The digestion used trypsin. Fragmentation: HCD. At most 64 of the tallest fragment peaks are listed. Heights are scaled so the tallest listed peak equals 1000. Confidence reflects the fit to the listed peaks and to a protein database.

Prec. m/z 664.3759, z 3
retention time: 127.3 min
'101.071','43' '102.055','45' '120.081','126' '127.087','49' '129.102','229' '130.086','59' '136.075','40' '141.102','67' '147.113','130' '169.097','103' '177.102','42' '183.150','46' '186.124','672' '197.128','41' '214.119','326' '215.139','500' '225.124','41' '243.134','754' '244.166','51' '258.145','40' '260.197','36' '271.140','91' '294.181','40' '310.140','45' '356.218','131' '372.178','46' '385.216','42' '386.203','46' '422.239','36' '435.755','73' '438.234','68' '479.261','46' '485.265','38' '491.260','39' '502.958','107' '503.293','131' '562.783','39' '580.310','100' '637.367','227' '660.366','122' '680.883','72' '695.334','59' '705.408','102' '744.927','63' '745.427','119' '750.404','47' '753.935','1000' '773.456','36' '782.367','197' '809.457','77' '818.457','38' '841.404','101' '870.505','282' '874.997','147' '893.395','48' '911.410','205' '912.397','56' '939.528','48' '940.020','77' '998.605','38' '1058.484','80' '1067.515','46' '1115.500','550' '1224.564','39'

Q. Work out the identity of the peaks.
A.
- 753.94: y14²⁺
- 243.13: b2
- 215.14: a2
- 870.51: y8
- 129.10: y1-H2O
- 637.37: PPDKAK internal
- 875.00: y16²⁺
- 356.22: b3
- 147.11: y1
- 660.37: y6
- 705.41: y13²⁺
- 809.46: y15-H2O²⁺
- 435.76: y8²⁺
- 438.23: PPDK internal
- 744.93: y14-H2O²⁺
- 130.09: y1-NH3
- 939.53: y17²⁺
- 372.18: ELE internal
- 386.20: y3-NH3
- 102.06: imm. E
- 310.14: PPD internal
- 101.07: imm. Q
- 385.22: y3-H2O
- 225.12: b2-H2O
- 258.15: y2-NH3
- 818.46: y15²⁺
- 485.27: b4
- 998.61: y9
- 773.46: y7

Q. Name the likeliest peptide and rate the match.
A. IELEPPDKAKPLGTVQQK
Confidence: very high, 99%

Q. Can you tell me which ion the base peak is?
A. m/z 753.935 corresponds to y14²⁺, i.e. the last 14 residues (PPDKAKPLGTVQQK), charge 2+.

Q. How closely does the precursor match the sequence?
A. The deviation from the calculated m/z of 664.3772 is -2.0 ppm.